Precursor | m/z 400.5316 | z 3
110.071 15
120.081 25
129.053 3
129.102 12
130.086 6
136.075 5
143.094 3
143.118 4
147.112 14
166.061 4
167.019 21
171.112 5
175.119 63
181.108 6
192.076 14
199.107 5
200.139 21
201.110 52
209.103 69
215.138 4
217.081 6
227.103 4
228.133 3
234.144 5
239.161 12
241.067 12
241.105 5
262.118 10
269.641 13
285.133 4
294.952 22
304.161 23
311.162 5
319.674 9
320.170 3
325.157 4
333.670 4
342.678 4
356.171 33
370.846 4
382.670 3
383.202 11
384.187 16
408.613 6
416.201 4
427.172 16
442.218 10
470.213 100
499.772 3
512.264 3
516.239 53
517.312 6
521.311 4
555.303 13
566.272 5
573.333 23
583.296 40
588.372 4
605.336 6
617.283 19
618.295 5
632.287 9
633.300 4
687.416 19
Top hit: AHFNLTDPER
Confidence: very strong, 99%
Mods: none
Theoretical neutral mass: 1198.5731 Da
Mass error: -0.1 ppm
Share of listed intensity explained: 68%
Source protein: Zinc finger protein 280A (ZNF280A, P59817)
Location: 235-244
Protein's organism: Homo sapiens
Residues whose order the peaks leave open: A1-H2
Assignments: {"b4": 470.21, "b2": 209.10, "y1": 175.12, "y4": 516.24, "y3^2+": 201.11, "b5": 583.30, "b3": 356.17, "imm(F)": 120.08, "y2": 304.16, "internal NL-28": 200.14, "y5": 617.28, "y3-17": 384.19, "imm(H)": 110.07, "a5": 555.30, "y3-18": 383.20, "a4": 442.22, "internal FN": 262.12, "internal TD": 217.08, "a2": 181.11, "b5-17": 566.27, "internal PE-28": 199.11, "internal PE": 227.10, "b6^2+": 342.68, "internal LT": 215.14, "internal HF": 285.13, "b6-18^2+": 333.67, "internal NL": 228.13, "internal HFNL": 512.26}

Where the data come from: Taxonomy: Homo sapiens. The protease used was trypsin. Precursors were fragmented using HCD.